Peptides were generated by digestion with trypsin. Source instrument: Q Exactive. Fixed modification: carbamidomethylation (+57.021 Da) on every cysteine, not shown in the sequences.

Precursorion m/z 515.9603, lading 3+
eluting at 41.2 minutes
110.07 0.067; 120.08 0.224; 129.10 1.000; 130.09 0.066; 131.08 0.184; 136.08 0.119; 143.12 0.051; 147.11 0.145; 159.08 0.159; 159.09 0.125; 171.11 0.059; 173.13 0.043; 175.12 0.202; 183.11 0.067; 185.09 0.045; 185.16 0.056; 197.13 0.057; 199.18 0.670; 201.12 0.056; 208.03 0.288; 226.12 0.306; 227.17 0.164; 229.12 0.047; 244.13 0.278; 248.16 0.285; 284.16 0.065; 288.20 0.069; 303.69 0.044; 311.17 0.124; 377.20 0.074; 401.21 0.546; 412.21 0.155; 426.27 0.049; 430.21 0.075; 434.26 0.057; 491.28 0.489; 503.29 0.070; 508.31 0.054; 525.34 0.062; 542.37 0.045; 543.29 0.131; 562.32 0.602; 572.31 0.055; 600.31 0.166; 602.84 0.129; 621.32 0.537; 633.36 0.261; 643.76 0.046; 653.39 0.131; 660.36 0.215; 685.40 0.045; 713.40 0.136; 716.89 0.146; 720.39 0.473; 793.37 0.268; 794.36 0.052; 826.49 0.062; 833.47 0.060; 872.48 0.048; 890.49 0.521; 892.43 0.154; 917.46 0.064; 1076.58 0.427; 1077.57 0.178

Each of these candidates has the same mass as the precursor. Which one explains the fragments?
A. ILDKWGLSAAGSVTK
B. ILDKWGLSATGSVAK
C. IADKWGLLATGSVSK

Choice A (ILDKWGLSAAGSVTK).

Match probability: 0.99
Peak labels: 129.10 = y(1)-H2O; 130.09 = y(1)-NH3; 131.08 = int SA-CO; 143.12 = int GL-CO; 147.11 = y(1); 159.08 = int SA; 159.09 = W immonium; 171.11 = int GL; 173.13 = int LS-CO; 183.11 = int LS-H2O; 199.18 = a(2); 201.12 = int LS; 227.17 = b(2); 229.12 = int LD; 244.13 = int DK; 248.16 = y(2); 430.21 = int DKW; 434.26 = y(4); 491.28 = y(5); 543.29 = int LDKW; 562.32 = y(6); 600.31 = b(12)^2; 602.84 = y(12)^2; 633.36 = y(7); 660.36 = y(13)^2; 713.40 = b(6); 716.89 = y(14)^2; 720.39 = y(8); 826.49 = b(7); 833.47 = y(9); 872.48 = y(10)-H2O; 890.49 = y(10); 1076.58 = y(11)
Apparently also in the isolation window: KLPSVQVGDPFTEK/3 at m/z 515.62, with 377.20 = y(3); 426.27 = b(4); 525.34 = b(5); 621.32 = y(5); 653.39 = b(6); 793.37 = y(7)